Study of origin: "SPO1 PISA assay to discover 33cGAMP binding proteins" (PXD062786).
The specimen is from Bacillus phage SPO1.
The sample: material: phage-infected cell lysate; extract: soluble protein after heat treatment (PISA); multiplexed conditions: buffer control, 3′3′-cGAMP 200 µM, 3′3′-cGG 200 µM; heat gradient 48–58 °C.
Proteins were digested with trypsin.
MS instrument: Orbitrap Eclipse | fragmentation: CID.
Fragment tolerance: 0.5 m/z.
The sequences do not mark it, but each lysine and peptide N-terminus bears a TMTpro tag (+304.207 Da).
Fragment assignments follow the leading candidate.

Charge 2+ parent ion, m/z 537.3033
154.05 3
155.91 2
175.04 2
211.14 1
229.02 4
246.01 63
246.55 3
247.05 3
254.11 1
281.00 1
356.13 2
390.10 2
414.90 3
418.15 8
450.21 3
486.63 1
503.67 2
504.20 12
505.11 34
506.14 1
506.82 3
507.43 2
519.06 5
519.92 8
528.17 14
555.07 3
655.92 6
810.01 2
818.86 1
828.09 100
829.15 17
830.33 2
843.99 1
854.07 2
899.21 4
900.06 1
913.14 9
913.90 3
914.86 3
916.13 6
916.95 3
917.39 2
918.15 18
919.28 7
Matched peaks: y1+ (175.04), y2-NH3+ (229.02), y2+ (246.01), b1+ (418.15), b6++ (450.21), y5+ (519.06), parent-H2O++ (528.17), b2+ (555.07), b5+ (828.09), b5+ iso1 (829.15), b6+ (899.21), b6+ iso1 (900.06)
Peptide call: LHTGDAR 90%
Elemental formula: C39[13C]7H77N13[15N]2O14 | Calculated mass: 1072.5950 Da | Bonds covered: 4 of 6 | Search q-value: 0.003 | Neutral mass: 1072.592 Da | Order taken from the database: T3-D5